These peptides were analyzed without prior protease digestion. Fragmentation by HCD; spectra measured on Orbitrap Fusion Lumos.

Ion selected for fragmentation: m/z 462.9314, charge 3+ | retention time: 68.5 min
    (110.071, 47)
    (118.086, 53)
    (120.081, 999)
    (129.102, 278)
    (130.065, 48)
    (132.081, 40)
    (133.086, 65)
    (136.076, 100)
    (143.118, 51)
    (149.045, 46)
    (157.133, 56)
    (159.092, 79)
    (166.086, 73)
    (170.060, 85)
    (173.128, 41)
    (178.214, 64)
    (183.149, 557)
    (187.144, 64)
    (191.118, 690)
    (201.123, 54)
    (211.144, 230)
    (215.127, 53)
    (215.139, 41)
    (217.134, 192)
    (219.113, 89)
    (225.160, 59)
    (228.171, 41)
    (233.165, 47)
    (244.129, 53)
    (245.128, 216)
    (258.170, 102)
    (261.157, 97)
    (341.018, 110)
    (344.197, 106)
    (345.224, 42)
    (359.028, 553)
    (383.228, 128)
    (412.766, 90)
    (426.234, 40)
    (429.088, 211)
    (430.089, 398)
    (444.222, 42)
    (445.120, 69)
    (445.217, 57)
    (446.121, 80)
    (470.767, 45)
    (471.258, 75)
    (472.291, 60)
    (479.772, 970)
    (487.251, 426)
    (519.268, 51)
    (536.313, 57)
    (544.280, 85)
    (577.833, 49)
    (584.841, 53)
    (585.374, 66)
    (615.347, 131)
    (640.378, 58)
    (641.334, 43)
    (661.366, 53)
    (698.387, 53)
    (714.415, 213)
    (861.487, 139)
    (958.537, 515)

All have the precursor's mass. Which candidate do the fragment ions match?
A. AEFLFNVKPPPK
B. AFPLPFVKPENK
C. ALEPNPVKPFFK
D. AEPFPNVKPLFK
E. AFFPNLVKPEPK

AFPLPFVKPENK, listed as B.

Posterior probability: 0.99
Fragment matches:
261.16 → y2
487.25 → y4
244.13 → y4(2+)
615.35 → y5
714.42 → y6
861.49 → y7
958.54 → y8
479.77 → y8(2+)
536.31 → y9(2+)
584.84 → y10(2+)
219.11 → b2
129.10 → y1-18
470.77 → y8-18(2+)
471.26 → y8-17(2+)
191.12 → a2
183.15 → int PL-28
211.14 → int PL
217.13 → int FP-28
228.17 → int VK
245.13 → int FP
344.20 → int PFV
472.29 → int PFVK
698.39 → int PFVKPE
120.08 → imm(F)